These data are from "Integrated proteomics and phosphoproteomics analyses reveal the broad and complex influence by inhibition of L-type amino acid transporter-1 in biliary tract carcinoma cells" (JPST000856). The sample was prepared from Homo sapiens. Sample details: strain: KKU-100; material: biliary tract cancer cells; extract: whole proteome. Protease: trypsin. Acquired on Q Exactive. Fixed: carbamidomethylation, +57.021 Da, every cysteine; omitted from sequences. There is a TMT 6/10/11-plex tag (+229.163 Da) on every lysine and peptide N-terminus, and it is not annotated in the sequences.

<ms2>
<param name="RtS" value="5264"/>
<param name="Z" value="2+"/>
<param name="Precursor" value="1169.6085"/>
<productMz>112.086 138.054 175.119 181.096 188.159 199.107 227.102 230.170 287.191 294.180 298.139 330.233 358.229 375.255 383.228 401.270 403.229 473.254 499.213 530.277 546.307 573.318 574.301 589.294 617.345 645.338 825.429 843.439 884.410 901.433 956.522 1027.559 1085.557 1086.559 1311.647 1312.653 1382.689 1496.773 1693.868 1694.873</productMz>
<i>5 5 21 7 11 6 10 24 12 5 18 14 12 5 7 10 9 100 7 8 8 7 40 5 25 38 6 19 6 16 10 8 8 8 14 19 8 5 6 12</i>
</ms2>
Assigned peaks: Imm-R-NH3 112.086, y1 175.119, internal PT-H2O 181.096, internal PT 199.107, internal PE 227.102, cleaved tag 230.170, b1 287.191, internal APE 298.139, a2 330.233, b2 358.229, internal APTL 383.228, y3 403.229, b3 473.254, internal PSQGE 499.213, a4 546.307, b4 574.301, y5 589.294, a5 617.345, b5 645.338, b7-H2O 825.429, b7 843.439, y8-NH3 884.410, y8 901.433, b8 956.522, b9 1027.559, y10 1085.557, y10 M+1 1086.559, y12 1311.647, y12 M+1 1312.653, y13 1382.689, y16 1693.868
Call: GADTAPTLAPEALPSQGEVER (confident, 99%)
Calculated monoisotopic mass: 2337.2015 Da | Matched intensity: 88% | Backbone bonds with an ion: 13 of 20 | Protein match: Proline-, glutamic acid- and leucine-rich protein 1 (PELP1, Q8IZL8) | Location: 1019-1039 | Neutral mass: 2337.202 Da | Order not shown by the fragments: P6-T7, P10-E11, A12-L13, P14-Q16, G17-E18, V19-E20